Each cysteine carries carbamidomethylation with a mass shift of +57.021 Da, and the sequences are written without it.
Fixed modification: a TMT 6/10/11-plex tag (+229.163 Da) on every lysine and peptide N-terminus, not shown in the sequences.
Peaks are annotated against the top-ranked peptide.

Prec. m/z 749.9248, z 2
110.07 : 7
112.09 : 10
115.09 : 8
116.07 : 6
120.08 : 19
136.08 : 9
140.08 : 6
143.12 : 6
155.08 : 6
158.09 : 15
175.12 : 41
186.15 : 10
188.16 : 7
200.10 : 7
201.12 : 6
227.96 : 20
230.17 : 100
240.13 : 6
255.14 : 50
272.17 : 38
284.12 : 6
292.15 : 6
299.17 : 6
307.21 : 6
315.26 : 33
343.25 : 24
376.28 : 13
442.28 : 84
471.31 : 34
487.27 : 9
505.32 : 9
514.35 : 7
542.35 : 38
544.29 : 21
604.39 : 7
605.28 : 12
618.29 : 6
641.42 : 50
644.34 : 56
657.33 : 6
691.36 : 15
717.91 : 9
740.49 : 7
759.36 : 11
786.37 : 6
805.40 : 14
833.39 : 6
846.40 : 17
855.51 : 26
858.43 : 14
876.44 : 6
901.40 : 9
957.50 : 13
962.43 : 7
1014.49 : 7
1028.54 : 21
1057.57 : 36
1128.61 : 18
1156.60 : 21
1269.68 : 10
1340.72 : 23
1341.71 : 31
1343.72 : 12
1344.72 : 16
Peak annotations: 175.12 (y1 +R) | 272.17 (y2 +P) | 442.28 (y4 +AV) | 644.34 (y6 +SD) | 759.36 (y7 +D) | 858.43 (y8 +V) | 957.50 (y9 +V) | 1028.54 (y10 +A) | 1156.60 (y11 +Q) | 343.25 (b1 +I) | 471.31 (b2 +Q) | 542.35 (b3 +A) | 641.42 (b4 +V) | 740.49 (b5 +V) | 855.51 (b6 +D) | 1057.57 (b8 +SD) | 1128.61 (b9 +A) | 158.09 (y1-NH3) | 255.14 (y2-NH3) | 315.26 (a1) | 514.35 (a3) | 200.10 (internal QA) | 299.17 (internal QAV) | 112.09 (imm R-NH3) | 230.17 (whole tag)
Matches:
1) IQAVVDSDAVPR | 99%
Modified residues: only the fixed ones
Calculated monoisotopic mass: 1497.8354 Da
Precursor error: -0.2 ppm

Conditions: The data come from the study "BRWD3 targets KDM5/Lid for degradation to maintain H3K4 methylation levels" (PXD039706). The sample under study is from Drosophila melanogaster. Sample details: material: embryos; time: 18-24 h after egg laying; extract: anti-HA immunoprecipitation; mixed conditions: BRWD3-HA IP and Oregon-R control IP, 3 replicates each. Proteins were subjected to digestion with trypsin. Instrument: Orbitrap Fusion; fragmentation: HCD.